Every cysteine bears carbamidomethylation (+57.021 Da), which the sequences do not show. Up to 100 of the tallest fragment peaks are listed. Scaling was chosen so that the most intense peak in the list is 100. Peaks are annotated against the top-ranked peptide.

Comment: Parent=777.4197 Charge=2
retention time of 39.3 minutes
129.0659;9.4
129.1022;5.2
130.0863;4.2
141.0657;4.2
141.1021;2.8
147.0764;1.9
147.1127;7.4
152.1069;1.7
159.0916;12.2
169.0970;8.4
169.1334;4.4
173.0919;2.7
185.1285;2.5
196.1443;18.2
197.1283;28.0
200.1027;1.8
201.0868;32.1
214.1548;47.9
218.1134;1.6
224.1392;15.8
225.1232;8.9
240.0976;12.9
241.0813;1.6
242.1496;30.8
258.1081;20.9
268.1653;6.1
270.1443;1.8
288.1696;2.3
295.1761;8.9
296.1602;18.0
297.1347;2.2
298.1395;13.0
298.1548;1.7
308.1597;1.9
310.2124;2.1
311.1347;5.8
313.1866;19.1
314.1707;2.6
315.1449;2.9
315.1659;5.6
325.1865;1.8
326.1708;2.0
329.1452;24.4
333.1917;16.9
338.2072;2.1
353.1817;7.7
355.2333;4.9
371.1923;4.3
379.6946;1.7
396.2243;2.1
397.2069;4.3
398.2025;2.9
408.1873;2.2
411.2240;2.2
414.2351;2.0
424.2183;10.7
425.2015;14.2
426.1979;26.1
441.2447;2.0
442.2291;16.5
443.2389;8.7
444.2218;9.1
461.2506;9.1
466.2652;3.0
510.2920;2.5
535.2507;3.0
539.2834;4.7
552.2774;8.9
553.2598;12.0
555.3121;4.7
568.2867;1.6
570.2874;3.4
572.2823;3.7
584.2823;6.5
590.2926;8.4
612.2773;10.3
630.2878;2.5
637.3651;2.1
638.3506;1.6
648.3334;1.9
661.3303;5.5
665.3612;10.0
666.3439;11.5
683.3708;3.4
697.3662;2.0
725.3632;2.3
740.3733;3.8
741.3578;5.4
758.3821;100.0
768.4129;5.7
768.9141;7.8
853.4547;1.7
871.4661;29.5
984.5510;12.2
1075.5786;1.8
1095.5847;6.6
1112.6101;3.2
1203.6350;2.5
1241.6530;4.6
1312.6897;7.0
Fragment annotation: 147.1127 y1 +K; 333.1917 y2 +W; 461.2506 y3 +Q; 590.2926 y4 +E; 661.3303 y5 +A; 758.3821 y6 +P; 379.6946 y6^2; 871.4661 y7 +L; 984.5510 y8 +L; 1112.6101 y9 +Q; 1241.6530 y10 +E; 1312.6897 y11 +A; 242.1496 b2 +QL; 313.1866 b3 +A; 442.2291 b4 +E; 570.2874 b5 +Q; 683.3708 b6 +L; 129.1022 y1-H2O; 130.0863 y1-NH3; 443.2389 y3-H2O; 444.2218 y3-NH3; 572.2823 y4-H2O; 740.3733 y6-H2O; 741.3578 y6-NH3; 853.4547 y7-H2O; 1095.5847 y9-NH3; 648.3334 y11-NH3^2; 224.1392 b2-H2O; 225.1232 b2-NH3; 295.1761 b3-H2O; 296.1602 b3-NH3; 424.2183 b4-H2O; 425.2015 b4-NH3; 552.2774 b5-H2O; 553.2598 b5-NH3; 665.3612 b6-H2O; 666.3439 b6-NH3; 1075.5786 b10-H2O; 1203.6350 b11-H2O; 214.1548 a2; 414.2351 a4; 768.4129 prec-H2O^2; 141.1021 int(PA-CO); 169.0970 int(PA); 173.0919 int(AE-CO); 185.1285 int(LA); 201.0868 int(AE); 240.0976 int(EQ-H2O); 258.1081 int(EQ); 298.1395 int(PAE); 311.1347 int(AEQ-H2O); 314.1707 int(LAE); 315.1449 int(QW); 329.1452 int(AEQ); 353.1817 int(EQL-H2O); 355.2333 int(QLL); 371.1923 int(EQL); 411.2240 int(LPAE); 426.1979 int(PAEQ); 612.2773 int(PAEQW); 159.0916 W immonium; 768.9141 prec-H2O^2 13C
Likeliest peptide: QLAEQLLPAEQWK
Conf.: near certain, 99%
Modified residues: none
Molecular formula: C71H112N18O21
Calculated mass: 1552.8249 Da
Mass error: -0.1 ppm
Share of listed intensity explained: 82%
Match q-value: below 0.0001
Source protein: Xanthine-guanine phosphoribosyltransferase (gpt, B6EIE9)
Position in protein: 18-30
Observed mass: 1552.825 Da
Order taken from the database: Q1-L2

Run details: organism=Aliivibrio salmonicida LFI1238. The protein sample was treated with trypsin for digestion. Fragmentation: HCD; instrument: Q Exactive.